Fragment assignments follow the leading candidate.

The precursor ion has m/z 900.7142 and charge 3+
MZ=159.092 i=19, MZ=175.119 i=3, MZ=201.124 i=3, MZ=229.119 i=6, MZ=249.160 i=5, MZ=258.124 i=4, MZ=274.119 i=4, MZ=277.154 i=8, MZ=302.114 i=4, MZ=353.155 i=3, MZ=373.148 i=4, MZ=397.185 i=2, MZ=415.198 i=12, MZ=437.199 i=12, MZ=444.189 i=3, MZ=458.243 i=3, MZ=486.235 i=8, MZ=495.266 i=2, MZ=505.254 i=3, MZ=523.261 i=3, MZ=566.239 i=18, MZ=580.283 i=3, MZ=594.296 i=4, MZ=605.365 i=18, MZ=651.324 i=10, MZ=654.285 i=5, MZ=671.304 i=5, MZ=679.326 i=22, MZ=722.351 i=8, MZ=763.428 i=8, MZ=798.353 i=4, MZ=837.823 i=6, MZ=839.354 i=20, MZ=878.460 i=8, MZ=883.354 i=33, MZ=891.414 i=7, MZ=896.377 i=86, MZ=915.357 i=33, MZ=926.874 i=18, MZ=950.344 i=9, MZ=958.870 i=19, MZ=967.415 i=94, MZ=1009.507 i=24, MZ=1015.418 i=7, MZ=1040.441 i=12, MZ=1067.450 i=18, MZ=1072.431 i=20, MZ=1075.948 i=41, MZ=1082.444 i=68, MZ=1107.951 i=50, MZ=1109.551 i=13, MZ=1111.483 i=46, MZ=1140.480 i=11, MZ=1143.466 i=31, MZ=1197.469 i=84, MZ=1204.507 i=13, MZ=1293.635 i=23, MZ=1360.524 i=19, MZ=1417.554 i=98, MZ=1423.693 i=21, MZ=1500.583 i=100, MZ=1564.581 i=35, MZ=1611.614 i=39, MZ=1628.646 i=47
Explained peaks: y1 +R at 175.119, y3 +MM at 437.199, y4 +E at 566.239, y5 +I at 679.326, y6 +C(cam) at 839.354, y7 +G at 896.377, y8 +A at 967.415, y9 +D at 1082.444, y10 +D at 1197.469, y11 +Y at 1360.524, y12 +G at 1417.554, y13 +M(ox) at 1564.581, y15^2 +HQ at 915.357, y16^2 +S at 958.870, y17^2 +L at 1015.418, y18^2 +N at 1072.431, y19^2 +A at 1107.951, y20^2 +A at 1143.466, b2 +LD at 229.119, b3 +W at 415.198, b4 +A at 486.235, b6 +AN at 671.304, y13-64 at 1500.583, y14-64 at 1628.646, y14-18^2 at 837.823, y15-64^2 at 883.354, y16-64^2 at 926.874, y18-64^2 at 1040.441, y19-64^2 at 1075.948, b3-18 at 397.185, b6-17 at 654.285, a2 at 201.124, internal WA at 258.124, internal DW-28 at 274.119, internal DW at 302.114, internal SHQ at 353.155, internal DWA at 373.148, internal DWAA at 444.189, imm(W) at 159.092
Interpretation: LDWAANLSHQM(ox)GYDDAGC(cam)IEMMR
Estimated probability: 99%
Formula: C112H170N32O38S4
Monoisotopic mass: 2699.1237 Da
Precursor mass error: -1.1 ppm
Bonds covered: 19 of 22
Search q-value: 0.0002
Neutral mass: 2699.121 Da

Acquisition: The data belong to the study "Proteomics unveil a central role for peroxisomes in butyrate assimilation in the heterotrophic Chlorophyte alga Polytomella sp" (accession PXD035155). Derived from Polytomella sp. SAG 198.80. Experimental condition: strain: SAG 198.80; material: cells; medium: HBP medium with butyrate (1 gC/L); time: exponential growth phase. Enzymatic digestion was performed using trypsin. The spectra were recorded on Q Exactive HF.